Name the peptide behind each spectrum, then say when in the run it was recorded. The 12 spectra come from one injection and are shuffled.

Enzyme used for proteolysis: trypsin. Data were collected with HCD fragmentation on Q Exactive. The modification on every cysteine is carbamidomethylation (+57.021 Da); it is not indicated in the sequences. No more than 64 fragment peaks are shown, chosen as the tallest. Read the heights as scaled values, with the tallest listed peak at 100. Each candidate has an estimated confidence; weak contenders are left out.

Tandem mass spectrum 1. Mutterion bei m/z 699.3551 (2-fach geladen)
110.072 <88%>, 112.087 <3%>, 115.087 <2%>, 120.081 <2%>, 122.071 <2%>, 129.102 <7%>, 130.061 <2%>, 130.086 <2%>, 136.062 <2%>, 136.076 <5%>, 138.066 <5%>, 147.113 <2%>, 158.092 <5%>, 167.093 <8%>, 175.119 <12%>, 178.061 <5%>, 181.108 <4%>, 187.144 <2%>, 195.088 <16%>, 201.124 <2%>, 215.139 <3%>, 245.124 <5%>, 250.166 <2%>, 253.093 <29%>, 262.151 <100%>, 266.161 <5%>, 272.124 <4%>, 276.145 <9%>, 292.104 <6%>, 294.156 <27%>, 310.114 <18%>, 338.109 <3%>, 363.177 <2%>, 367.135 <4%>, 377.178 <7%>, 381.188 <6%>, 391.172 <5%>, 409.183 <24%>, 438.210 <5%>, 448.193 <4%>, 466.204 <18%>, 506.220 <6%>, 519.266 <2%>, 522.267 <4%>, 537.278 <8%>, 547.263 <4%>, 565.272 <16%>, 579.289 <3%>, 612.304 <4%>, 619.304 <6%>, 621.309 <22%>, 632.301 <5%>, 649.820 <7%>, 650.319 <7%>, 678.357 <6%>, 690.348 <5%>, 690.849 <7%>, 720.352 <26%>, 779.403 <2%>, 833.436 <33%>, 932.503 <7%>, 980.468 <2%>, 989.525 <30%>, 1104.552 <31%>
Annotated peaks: imm(H) (110.072), imm(R-NH3) (112.087), a2+ (129.102), y1-NH3+ (158.092), int. GH-CO (167.093), y1+ (175.119), int. IT-CO (187.144), int. GH (195.088), int. IT (215.139), y2-NH3+ (245.124), int. HD (253.093), y2+ (262.151), a3+ (266.161), int. DGV (272.124), b3-H2O+ (276.145), b3+ (294.156), int. GHD (310.114), int. GHDG (367.135), y3+ (377.178), a4+ (381.188), b4-H2O+ (391.172), b4+ (409.183), a5+ (438.210), b5-H2O+ (448.193), b5+ (466.204), y4+ (506.220), a6+ (537.278), b6-H2O+ (547.263), b6+ (565.272), b12++ (612.304), y5+ (619.304), y11++ (621.309), y12++ (649.820), y12++ isotope (650.319), b7+ (678.357), parent-H2O++ (690.348), parent-H2O++ isotope (690.849), y6+ (720.352), b8+ (779.403), y7+ (833.436), y8+ (932.503), y9+ (989.525), y10+ (1104.552)
Top hit: VGHDGVITIEDSR - 0.99
Elution time: 13.9 minutes

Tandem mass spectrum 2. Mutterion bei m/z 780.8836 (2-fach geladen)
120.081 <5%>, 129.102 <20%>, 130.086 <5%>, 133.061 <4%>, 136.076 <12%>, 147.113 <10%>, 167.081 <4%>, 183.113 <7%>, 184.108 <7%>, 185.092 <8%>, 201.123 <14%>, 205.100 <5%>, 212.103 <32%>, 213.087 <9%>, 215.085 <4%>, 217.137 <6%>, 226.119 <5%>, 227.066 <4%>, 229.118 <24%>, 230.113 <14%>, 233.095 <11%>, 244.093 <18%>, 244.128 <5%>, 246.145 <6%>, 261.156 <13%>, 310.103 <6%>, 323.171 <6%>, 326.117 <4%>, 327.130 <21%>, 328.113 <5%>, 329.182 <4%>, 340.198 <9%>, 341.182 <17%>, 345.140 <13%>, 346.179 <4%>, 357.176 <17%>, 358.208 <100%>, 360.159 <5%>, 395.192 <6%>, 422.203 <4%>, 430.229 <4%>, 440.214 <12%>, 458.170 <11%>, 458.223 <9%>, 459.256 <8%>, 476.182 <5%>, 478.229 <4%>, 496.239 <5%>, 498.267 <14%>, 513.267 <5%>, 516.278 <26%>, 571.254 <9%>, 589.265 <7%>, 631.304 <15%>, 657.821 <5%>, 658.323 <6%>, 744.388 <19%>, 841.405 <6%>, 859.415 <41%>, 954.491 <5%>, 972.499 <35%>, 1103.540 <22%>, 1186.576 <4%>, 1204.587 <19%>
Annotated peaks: y1-H2O+ (129.102), y1-NH3+ (130.086), y1+ (147.113), int. PN-CO (184.108), a2+ (201.123), int. TM-CO (205.100), int. PN (212.103), int. TM-H2O (215.085), b2+ (229.118), int. QT (230.113), int. TM (233.095), int. DQ (244.093), y2-NH3+ (244.128), y2+ (261.156), int. DQT-H2O (327.130), a3+ (329.182), y3-H2O+ (340.198), y3-NH3+ (341.182), int. DQT (345.140), int. TMI (346.179), b3+ (357.176), y3+ (358.208), int. MID (360.159), a4+ (430.229), b4-H2O+ (440.214), b4+ (458.223), y4+ (459.256), int. DQTM (476.182), y5-H2O+ (498.267), y5+ (516.278), b5-H2O+ (571.254), b5+ (589.265), y6+ (631.304), y12-H2O++ (657.821), y12-H2O++ isotope (658.323), y7+ (744.388), y8-H2O+ (841.405), y8+ (859.415), y9-H2O+ (954.491), y9+ (972.499), y10+ (1103.540), y11-H2O+ (1186.576), y11+ (1204.587)
Top hit: IDQTMIDLDGTPNK - 0.99
Elution time: 23.1 minutes

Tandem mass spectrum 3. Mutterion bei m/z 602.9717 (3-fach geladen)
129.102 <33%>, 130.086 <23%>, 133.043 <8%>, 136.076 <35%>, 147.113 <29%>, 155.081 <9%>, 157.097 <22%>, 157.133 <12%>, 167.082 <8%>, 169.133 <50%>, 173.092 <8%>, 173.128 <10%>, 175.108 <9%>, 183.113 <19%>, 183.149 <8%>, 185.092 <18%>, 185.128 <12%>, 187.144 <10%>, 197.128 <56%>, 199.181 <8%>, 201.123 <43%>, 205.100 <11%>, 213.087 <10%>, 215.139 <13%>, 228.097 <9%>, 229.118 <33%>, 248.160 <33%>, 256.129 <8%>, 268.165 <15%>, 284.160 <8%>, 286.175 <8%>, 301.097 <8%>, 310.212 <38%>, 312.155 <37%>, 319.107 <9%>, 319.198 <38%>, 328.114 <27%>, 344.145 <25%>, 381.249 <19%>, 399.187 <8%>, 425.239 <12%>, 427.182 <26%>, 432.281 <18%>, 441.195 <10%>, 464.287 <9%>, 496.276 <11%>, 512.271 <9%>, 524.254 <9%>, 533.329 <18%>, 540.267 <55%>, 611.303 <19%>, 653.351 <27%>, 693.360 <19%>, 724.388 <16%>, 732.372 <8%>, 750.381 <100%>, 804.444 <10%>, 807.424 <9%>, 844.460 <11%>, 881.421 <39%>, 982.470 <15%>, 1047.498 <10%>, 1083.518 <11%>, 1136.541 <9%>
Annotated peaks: y1-H2O+ (129.102), y1-NH3+ (130.086), imm(C(cam)) (133.043), y1+ (147.113), int. AT-H2O (155.081), int. LA-CO (157.133), int. PV-CO (169.133), int. AT (173.092), int. DP-CO (185.092), int. LA (185.128), int. TL-CO (187.144), int. PV (197.128), a2+ (201.123), int. DP (213.087), int. TL (215.139), b2+ (229.118), y2+ (248.160), int. LAT-H2O (268.165), int. LAT (286.175), int. GCT-H2O (301.097), int. PVL (310.212), int. DPV (312.155), int. GCT (319.107), y3+ (319.198), int. DDP (328.114), b3+ (344.145), int. PVLA (381.249), int. DPVL (425.239), int. DDPV (427.182), y4+ (432.281), b4+ (441.195), a5+ (512.271), y5+ (533.329), b5+ (540.267), b6+ (653.351), y6+ (693.360), b7+ (724.388), y7+ (750.381), b8-H2O+ (807.424), y8+ (881.421), y9+ (982.470), y10+ (1083.518), y11-H2O+ (1136.541)
Top hit: IDDPVLATTMGCTLATK - 0.99
Elution time: 33.3 minutes

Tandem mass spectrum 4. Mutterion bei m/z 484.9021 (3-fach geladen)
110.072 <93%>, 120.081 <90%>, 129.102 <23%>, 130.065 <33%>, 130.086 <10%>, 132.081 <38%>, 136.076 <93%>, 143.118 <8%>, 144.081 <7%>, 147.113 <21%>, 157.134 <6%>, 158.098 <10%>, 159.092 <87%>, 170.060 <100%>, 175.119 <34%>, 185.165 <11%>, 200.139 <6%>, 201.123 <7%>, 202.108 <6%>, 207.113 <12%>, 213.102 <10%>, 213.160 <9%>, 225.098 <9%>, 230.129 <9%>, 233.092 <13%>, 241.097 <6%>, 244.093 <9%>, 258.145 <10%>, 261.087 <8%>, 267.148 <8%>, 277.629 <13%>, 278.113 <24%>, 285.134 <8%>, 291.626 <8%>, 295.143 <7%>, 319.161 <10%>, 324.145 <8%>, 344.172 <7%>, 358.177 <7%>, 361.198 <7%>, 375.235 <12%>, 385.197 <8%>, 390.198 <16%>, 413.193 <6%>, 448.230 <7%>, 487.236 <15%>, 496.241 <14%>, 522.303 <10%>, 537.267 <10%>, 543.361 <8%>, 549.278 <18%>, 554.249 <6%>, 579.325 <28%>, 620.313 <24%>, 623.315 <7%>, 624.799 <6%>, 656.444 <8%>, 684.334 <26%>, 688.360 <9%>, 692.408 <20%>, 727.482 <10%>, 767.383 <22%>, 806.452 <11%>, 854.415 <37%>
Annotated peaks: imm(H) (110.072), imm(F) (120.081), imm(W) (159.092), y1+ (175.119), a2+ (230.129), y2-NH3+ (344.172), y2+ (361.198), int. AGFH (413.193), y3+ (448.230), y8-H2O++ (487.236), y8++ (496.241), y4+ (549.278), y5+ (620.313), y11-H2O++ (624.799), y6+ (767.383), y7+ (854.415)
Top hit: WAGFHSFATSWR - 0.99
Elution time: 26.6 minutes

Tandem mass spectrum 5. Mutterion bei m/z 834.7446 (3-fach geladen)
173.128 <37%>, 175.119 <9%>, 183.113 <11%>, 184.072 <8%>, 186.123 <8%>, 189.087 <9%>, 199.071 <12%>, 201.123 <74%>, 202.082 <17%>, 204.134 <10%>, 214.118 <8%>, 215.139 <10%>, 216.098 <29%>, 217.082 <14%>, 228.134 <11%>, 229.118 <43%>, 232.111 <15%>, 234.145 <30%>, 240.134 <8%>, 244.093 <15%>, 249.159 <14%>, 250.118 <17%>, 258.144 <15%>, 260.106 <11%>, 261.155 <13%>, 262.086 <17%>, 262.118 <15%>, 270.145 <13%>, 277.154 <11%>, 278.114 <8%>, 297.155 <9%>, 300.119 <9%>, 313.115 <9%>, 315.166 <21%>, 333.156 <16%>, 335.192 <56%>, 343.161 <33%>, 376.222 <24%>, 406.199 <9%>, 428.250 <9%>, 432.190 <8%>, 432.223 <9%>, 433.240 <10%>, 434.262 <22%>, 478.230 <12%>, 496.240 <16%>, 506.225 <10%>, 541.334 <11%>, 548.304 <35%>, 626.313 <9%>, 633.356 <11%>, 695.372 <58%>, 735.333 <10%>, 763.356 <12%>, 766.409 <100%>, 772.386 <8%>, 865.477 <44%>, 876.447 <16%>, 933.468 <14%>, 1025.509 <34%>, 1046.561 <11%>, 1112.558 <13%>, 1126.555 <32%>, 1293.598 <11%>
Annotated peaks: int. NS-H2O (184.072), int. NV-CO (186.123), int. TS (189.087), int. SE-H2O (199.071), a2+ (201.123), int. NS (202.082), int. NV (214.118), int. EN-CO (216.098), int. SE (217.082), int. LN (228.134), b2+ (229.118), int. CV-CO (232.111), y2+ (234.145), int. KE-H2O (240.134), int. EN (244.093), int. NY-CO (250.118), int. KE (258.144), int. CV (260.106), int. TC (262.086), int. FN (262.118), int. NY (278.114), a3+ (315.166), int. AFN (333.156), y3+ (335.192), b3+ (343.161), int. KELG (428.250), int. TCVA (432.190), int. VAFN (432.223), y8++ (433.240), y4+ (434.262), a4+ (478.230), b4+ (506.225), y5+ (548.304), y6+ (695.372), b6+ (763.356), y7+ (766.409), y8+ (865.477), b7+ (876.447), b8+ (933.468), y9+ (1025.509), y10+ (1126.555)
Top hit: VENYKELGLNSETCVAFNVTSK - 0.99
Elution time: 26.0 minutes

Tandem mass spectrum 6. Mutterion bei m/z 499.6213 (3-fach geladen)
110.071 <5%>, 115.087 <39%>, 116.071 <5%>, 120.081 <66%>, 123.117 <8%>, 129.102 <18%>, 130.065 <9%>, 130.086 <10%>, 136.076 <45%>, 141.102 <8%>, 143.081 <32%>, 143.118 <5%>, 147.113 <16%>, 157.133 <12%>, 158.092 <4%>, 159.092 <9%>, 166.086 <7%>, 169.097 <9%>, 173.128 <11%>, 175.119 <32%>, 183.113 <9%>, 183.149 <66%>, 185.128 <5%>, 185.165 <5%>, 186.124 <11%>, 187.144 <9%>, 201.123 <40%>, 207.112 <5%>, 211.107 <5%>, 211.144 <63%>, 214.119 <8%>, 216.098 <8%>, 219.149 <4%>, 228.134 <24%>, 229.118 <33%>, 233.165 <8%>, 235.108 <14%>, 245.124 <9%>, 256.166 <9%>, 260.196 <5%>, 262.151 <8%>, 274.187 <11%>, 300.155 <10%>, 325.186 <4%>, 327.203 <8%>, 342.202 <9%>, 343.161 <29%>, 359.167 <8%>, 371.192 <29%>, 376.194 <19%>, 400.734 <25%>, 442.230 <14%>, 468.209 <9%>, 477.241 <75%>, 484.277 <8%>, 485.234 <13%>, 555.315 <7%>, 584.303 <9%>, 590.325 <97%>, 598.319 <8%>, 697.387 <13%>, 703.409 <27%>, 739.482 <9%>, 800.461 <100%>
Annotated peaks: a2+ (115.087), b2+ (143.081), int. AI-CO (157.133), y1-NH3+ (158.092), y1+ (175.119), int. PL-CO (183.149), int. AI (185.128), int. NV-CO (186.124), int. ID-CO (201.123), int. PL (211.144), int. NV (214.119), int. TN (216.098), int. LN (228.134), int. ID (229.118), y2-NH3+ (245.124), b3+ (256.166), y2+ (262.151), int. AID (300.155), int. LNV (327.203), int. IDL (342.202), int. DLN (343.161), y3-NH3+ (359.167), b4+ (371.192), y3+ (376.194), y7++ (400.734), int. DLNV (442.230), y4+ (477.241), b5+ (484.277), y10-NH3++ (555.315), y5+ (590.325), b6+ (598.319), b7+ (697.387), y6+ (703.409), y7+ (800.461)
Top hit: AAIDLNVPLITNSR - 0.99
Elution time: 37.1 minutes

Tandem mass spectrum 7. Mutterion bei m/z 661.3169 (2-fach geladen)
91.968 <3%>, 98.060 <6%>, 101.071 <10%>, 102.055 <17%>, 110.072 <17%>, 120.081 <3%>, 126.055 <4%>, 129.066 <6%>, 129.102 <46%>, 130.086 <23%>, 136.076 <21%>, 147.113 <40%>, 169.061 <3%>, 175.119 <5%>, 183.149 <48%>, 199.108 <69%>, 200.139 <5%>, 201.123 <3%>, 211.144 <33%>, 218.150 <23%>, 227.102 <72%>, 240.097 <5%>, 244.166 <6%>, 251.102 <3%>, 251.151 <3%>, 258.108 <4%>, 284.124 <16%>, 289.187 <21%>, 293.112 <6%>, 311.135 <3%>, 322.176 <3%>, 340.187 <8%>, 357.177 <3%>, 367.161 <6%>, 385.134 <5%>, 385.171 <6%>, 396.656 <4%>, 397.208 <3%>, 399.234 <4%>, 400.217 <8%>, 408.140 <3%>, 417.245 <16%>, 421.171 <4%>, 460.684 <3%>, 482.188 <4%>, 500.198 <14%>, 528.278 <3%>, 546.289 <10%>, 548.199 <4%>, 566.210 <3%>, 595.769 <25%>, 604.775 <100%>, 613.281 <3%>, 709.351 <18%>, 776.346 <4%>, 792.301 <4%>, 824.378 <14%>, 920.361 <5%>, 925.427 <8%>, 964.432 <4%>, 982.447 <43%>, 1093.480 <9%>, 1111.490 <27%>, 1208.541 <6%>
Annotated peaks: imm(Q) (101.071), imm(E) (102.055), y1-H2O+ (129.102), y1-NH3+ (130.086), imm(Y) (136.076), y1+ (147.113), a2+ (183.149), int. PE-CO (199.108), y2-H2O+ (200.139), y2-NH3+ (201.123), b2+ (211.144), y2+ (218.150), int. PE (227.102), int. EQ-H2O (240.097), int. EQ (258.108), int. PEG (284.124), y3+ (289.187), int. YE (293.112), b3-H2O+ (322.176), b3+ (340.187), int. PEGT (385.171), b4+ (397.208), y4-H2O+ (399.234), y4-NH3+ (400.217), int. DYE (408.140), y4+ (417.245), int. YEQ (421.171), int. PEGTD (500.198), y5-H2O+ (528.278), y5+ (546.289), y11-H2O++ (595.769), y11++ (604.775), b6+ (613.281), y6+ (709.351), b7+ (776.346), y7+ (824.378), y8+ (925.427), y9-H2O+ (964.432), y9+ (982.447), y10-H2O+ (1093.480), y10+ (1111.490), y11+ (1208.541)
Top hit: LPEGTDYEQAAK - 0.99
Elution time: 12.6 minutes

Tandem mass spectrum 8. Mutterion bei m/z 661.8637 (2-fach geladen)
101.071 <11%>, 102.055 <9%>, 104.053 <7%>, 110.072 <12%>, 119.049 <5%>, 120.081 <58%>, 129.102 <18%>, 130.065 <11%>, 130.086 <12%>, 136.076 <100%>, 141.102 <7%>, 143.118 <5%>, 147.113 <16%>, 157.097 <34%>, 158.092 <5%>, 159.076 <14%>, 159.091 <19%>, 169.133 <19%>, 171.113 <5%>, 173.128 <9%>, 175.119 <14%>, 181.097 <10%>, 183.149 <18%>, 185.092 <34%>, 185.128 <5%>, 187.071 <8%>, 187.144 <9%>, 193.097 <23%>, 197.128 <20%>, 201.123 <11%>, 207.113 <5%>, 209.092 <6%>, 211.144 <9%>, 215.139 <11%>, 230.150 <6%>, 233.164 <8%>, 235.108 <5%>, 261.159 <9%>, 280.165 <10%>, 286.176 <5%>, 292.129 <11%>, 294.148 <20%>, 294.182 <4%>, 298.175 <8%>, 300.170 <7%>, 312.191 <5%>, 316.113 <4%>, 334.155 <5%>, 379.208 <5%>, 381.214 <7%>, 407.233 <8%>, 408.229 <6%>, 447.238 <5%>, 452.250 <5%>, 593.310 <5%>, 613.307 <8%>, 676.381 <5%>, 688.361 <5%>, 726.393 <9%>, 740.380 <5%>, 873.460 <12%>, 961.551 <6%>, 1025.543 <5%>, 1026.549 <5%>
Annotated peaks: imm(M) (104.053), imm(F) (120.081), y1-H2O+ (129.102), y1-NH3+ (130.086), y1+ (147.113), a2+ (157.097), imm(W) (159.091), b2+ (185.092), y2-CH4SO+ (230.150), b3-H2O+ (280.165), int. ITA (286.176), y2+ (294.148), int. PIT-H2O (294.182), b3+ (298.175), int. PIT (312.191), b4-H2O+ (381.214), y3+ (407.233), int. LFW (447.238), b5-H2O+ (452.250), y4+ (593.310), y5-CH4SO+ (676.381), y5+ (740.380), y8-CH4SO+ (961.551), y8+ (1025.543), y8+ isotope (1026.549)
Top hit: SPITALFWIM(ox)K - 0.99
Elution time: 46.9 minutes

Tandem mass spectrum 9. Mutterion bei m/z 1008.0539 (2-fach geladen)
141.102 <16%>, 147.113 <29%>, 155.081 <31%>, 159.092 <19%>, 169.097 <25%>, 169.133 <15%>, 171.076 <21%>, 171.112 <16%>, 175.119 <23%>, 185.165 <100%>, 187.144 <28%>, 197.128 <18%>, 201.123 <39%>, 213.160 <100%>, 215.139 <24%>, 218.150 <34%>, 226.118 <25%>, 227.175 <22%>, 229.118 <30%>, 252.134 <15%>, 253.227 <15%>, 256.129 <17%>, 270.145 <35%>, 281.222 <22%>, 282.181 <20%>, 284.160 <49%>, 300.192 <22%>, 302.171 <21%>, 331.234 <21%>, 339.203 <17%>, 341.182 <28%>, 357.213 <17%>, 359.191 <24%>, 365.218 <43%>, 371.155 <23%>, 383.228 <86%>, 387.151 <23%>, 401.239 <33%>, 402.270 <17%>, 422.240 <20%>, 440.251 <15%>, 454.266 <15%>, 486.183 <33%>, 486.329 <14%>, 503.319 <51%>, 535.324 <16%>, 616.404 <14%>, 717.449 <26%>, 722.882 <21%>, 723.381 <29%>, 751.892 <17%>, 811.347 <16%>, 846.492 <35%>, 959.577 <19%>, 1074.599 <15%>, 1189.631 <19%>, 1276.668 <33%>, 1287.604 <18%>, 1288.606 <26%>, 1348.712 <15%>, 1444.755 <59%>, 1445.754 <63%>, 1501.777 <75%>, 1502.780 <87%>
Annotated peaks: int. PA-CO (141.102), y1+ (147.113), int. GP (155.081), int. PA (169.097), int. LG (171.112), a2+ (185.165), int. TL-CO (187.144), int. TL-H2O (197.128), y2-NH3+ (201.123), b2+ (213.160), int. TL (215.139), y2+ (218.150), int. GPA (226.118), int. DI (229.118), int. PAS (256.129), b3-H2O+ (282.181), int. STL-H2O (284.160), b3+ (300.192), int. STL (302.171), y3+ (331.234), int. LGPA (339.203), int. TALA (357.213), int. STLG (359.191), int. PASD (371.155), b4-H2O+ (383.228), b4+ (401.239), y4+ (402.270), int. PASDD (486.183), y5+ (503.319), y6+ (616.404), y7+ (717.449), y14++ (722.882), y14++ isotope (723.381), y8+ (846.492), y9+ (959.577), y10+ (1074.599), y11+ (1189.631), y12+ (1276.668), y14+ (1444.755), y14+ isotope (1445.754), y15+ (1501.777), y15+ isotope (1502.780)
Top hit: IVSTLGPASDDIETITALAK - 0.99
Elution time: 43.8 minutes

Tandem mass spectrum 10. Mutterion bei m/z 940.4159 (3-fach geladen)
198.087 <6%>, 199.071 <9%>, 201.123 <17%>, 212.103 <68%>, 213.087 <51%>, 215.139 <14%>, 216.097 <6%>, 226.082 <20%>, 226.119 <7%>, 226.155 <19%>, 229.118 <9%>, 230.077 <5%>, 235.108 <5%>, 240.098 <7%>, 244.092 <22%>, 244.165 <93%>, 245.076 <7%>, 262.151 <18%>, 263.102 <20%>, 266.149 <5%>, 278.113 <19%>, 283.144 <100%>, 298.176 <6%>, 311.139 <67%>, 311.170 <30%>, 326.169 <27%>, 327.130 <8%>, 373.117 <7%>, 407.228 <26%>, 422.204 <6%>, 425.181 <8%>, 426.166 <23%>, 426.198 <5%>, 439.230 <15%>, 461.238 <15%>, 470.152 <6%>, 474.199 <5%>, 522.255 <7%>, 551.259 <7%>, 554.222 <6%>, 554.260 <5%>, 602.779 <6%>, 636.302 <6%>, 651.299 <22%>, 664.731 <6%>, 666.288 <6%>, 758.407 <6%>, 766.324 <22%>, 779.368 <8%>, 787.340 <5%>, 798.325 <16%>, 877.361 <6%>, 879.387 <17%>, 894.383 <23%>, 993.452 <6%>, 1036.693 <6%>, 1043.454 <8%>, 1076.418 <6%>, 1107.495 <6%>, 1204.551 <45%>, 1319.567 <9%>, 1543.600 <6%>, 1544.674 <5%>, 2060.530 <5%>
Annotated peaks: int. DI-CO (201.123), int. PN (212.103), int. PD (213.087), int. QD-CO (216.097), y2-H2O+ (226.155), int. DI (229.118), int. FD-CO (235.108), int. QD (244.092), y2+ (244.165), int. DE (245.076), int. FD (263.102), a2+ (283.144), b2+ (311.139), int. PNV (311.170), int. PDI (326.169), int. DPN (327.130), y3+ (407.228), b3+ (426.166), int. DPNV (426.198), int. PNVQ (439.230), int. YFY (474.199), y4+ (522.255), int. PNVQD (554.260), y10++ (602.779), int. PDIYF (636.302), y5+ (651.299), y6+ (766.324), y7-NH3+ (877.361), y7+ (894.383), y8+ (993.452), y9+ (1107.495), y10+ (1204.551), y11+ (1319.567)
Top hit: FYDEPDIYFYFDPNVQDEDYPK - 0.90
Elution time: 53.9 minutes

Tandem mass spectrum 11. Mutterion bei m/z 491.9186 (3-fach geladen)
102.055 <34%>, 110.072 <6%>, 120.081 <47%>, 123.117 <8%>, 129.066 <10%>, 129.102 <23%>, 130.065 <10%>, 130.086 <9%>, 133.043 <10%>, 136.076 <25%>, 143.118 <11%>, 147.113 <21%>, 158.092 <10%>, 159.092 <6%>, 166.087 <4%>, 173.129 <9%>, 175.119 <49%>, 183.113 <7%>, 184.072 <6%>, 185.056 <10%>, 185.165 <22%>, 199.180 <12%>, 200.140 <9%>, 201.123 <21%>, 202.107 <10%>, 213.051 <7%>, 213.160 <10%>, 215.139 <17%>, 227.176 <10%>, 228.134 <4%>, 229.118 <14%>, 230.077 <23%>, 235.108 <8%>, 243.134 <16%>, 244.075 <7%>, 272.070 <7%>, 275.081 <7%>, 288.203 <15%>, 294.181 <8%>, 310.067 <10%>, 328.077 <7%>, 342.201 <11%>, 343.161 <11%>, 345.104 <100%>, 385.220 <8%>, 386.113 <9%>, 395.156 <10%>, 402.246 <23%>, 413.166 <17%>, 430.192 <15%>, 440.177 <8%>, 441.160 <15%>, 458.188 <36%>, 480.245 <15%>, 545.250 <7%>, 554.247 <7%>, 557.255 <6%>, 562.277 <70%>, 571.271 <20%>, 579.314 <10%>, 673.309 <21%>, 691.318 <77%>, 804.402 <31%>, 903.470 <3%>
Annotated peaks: imm(E) (102.055), imm(C(cam)) (133.043), y1-NH3+ (158.092), y1+ (175.119), int. LV-CO (185.165), int. IL-CO (199.180), int. NL-CO (200.140), int. DI-CO (201.123), b2-NH3+ (213.051), int. LV (213.160), int. IE-CO (215.139), int. IL (227.176), int. NL (228.134), int. DI (229.118), b2+ (230.077), int. IE (243.134), int. CN (275.081), y2+ (288.203), b3-NH3+ (328.077), int. DIL (342.201), int. NDI (343.161), b3+ (345.104), y3-NH3+ (385.220), y3+ (402.246), a4+ (430.192), b4-H2O+ (440.177), b4-NH3+ (441.160), b4+ (458.188), y4-NH3+ (545.250), b5-NH3+ (554.247), y4+ (562.277), b5+ (571.271), y5-H2O+ (673.309), y5+ (691.318), y6+ (804.402), y7+ (903.470)
Top hit: DNDILVIECNLR - 0.99
Elution time: 36.8 minutes

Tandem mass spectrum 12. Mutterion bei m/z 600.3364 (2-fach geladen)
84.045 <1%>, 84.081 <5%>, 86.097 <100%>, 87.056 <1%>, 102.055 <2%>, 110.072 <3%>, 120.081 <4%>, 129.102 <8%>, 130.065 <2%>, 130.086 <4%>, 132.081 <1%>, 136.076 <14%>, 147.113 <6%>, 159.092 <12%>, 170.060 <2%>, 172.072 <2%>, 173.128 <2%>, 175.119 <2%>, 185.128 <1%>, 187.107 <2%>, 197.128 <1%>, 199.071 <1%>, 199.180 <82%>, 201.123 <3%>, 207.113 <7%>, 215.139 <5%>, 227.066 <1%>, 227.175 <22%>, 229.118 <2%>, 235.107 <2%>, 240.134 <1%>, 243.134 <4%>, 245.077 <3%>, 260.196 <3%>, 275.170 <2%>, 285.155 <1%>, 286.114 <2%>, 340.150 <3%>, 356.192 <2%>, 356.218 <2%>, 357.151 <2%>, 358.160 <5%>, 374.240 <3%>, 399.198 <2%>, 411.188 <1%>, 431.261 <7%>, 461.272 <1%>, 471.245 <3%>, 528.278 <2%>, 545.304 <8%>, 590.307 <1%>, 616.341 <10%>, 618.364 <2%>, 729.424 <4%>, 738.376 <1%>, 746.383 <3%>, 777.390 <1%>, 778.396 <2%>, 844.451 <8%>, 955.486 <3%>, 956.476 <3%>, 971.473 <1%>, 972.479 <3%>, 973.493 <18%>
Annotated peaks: imm(E-H2O) (84.045), imm(K-NH3) (84.081), imm(L/I) (86.097), imm(N) (87.056), imm(E) (102.055), y1-H2O+ (129.102), y1-NH3+ (130.086), y1+ (147.113), int. NG (172.072), int. LA (185.128), a2+ (199.180), int. DL-CO (201.123), int. IE-CO (215.139), int. ED-H2O (227.066), b2+ (227.175), int. DL (229.118), int. IE (243.134), int. ED (245.077), y2+ (260.196), int. GNI (285.155), int. NGN (286.114), int. IED-H2O (340.150), int. LANG (356.192), b3+ (356.218), int. ANGN (357.151), int. IED (358.160), y3+ (374.240), int. NGNI (399.198), y4+ (431.261), b4+ (471.245), y5-NH3+ (528.278), y5+ (545.304), y6+ (616.341), y7+ (729.424), y8+ (844.451), y9-H2O+ (955.486), y9-NH3+ (956.476), y9+ (973.493)
Top hit: LIEDLANGNIK - 0.99
Elution time: 19.6 minutes